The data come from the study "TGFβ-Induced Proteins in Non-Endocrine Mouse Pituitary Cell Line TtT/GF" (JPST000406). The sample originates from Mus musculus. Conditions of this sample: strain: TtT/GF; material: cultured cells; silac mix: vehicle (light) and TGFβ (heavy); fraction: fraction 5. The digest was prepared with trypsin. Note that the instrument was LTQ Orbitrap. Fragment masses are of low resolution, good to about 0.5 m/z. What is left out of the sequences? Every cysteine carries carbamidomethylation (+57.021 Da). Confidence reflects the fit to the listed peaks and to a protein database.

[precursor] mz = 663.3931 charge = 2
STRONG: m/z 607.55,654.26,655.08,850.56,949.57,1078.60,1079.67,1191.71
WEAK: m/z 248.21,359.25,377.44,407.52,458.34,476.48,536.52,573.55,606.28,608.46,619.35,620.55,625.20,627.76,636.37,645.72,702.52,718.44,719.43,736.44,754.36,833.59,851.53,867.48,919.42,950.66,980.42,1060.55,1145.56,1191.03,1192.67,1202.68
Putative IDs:
* K[Label:13C(6)]LEVNEAELLR[Label:13C(6)], 99%
Mods: a heavy SILAC label on K1 and a heavy SILAC label on R11; Chemical formula: C45[13C]12H100N16O19; Monoisotopic mass: 1324.7753 Da; Backbone bonds with an ion: 9 of 10; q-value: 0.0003; Protein's organism: Mus musculus; Neutral mass: 1324.772 Da
Fragment ions: b2 (248.21), b3-H2O (359.25), b3 (377.44), y3 (407.52), b4-H2O (458.34), b4 (476.48), y4 (536.52), y5 (607.55), y5 13C (608.46), p-H2O++ (654.26), b6-NH3 (702.52), y6-H2O (718.44), y6 (736.44), y7-NH3 (833.59), y7 (850.56), y7 13C (851.53), b8 (919.42), y8 (949.57), y8 13C (950.66), y9-H2O (1060.55), y9 (1078.60), y9 13C (1079.67), b10 (1145.56), y10 (1191.71), y10 13C (1192.67)